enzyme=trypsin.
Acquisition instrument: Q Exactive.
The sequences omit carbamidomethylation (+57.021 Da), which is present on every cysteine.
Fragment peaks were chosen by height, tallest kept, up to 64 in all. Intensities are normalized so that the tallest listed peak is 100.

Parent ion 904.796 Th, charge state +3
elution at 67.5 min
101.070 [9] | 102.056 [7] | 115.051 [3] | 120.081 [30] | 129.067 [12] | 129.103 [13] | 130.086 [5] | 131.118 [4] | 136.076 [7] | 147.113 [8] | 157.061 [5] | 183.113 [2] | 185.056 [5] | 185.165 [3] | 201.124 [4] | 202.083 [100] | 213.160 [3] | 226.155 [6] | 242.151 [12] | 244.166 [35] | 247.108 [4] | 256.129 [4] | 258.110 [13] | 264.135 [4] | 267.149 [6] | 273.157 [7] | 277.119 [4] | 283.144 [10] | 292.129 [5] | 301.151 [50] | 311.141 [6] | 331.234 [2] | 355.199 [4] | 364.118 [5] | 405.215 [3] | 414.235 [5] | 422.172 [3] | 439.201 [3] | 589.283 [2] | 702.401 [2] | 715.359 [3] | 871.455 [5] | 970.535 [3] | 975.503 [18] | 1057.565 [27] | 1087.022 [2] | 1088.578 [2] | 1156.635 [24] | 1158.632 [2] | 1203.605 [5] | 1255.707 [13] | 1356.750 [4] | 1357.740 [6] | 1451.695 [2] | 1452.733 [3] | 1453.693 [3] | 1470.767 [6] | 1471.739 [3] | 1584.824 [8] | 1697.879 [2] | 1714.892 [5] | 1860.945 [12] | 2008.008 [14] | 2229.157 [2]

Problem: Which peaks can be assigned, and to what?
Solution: imm Q 101.070, imm E 102.056, imm F 120.081, y1-18 129.103, y1-17 130.086, imm Y 136.076, y1 147.113, internal TV-18 183.113, b2-17 185.056, internal VL-28 185.165, internal TV 201.124, b2 202.083, internal VL 213.160, y2-18 226.155, internal LQ 242.151, y2 244.166, internal QY-28 264.135, a3 273.157, internal FE 277.119, b3-18 283.144, internal QY 292.129, b3 301.151, internal YF 311.141, y3-18 355.199, internal LQY 405.215, b4 414.235, internal QYF 439.201, y7 715.359, y8 871.455, y9 970.535, y10 1057.565, y11 1156.635, y12 1255.707, y13 1356.750, y15 1584.824, y17 1860.945, y18 2008.008

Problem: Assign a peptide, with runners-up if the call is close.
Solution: {"SNVLQYFFENNTVVSVRPSGTEPK": "99%"}
Likely also present: GAEVTM[Oxidation]DISADLEELAK (2+), giving b2 129.067, b3 258.110, y3 331.234, y6 702.401, y9 975.503, y10 1088.578, y11 1203.605, y13 1451.695